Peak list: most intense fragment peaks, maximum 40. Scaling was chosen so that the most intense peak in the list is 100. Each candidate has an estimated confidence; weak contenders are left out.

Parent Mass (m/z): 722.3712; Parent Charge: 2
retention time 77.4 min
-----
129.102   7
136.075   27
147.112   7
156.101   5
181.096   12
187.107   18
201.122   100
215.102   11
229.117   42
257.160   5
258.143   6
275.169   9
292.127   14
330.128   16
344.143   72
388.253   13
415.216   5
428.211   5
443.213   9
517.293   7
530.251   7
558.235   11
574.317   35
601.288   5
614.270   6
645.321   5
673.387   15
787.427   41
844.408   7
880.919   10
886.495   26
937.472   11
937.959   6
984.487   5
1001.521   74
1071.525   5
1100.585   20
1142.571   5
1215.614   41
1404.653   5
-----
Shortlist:
1. DIDVDVNVGEIQK | 99%
PTMs: none
Chemical formula: C61H102N16O24
Theoretical neutral mass: 1442.7253 Da
Precursor error: +1.8 ppm
Observed mass: 1442.728 Da
Peak annotations:
y1 147.112
y2 275.169
y3 388.253
y4 517.293
y5 574.317
y6 673.387
y7 787.427
y8 886.495
y9 1001.521
y10 1100.585
y11 1215.614
b2 229.117
b3 344.143
b4 443.213
b5 558.235
y1-H2O 129.102
y2-H2O 257.160
y2-NH3 258.143
y9-NH3 984.487
a2 201.122
a4 415.216
internal DV-CO 187.107
internal DV 215.102
internal DVD 330.128
internal VDVN 428.211

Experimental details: Experimental condition: strain: C57BL/6J; material: feces; treatment: 20% casein protein diet. Digestion was done with trypsin. MS instrument: Q Exactive HF | fragmentation: HCD.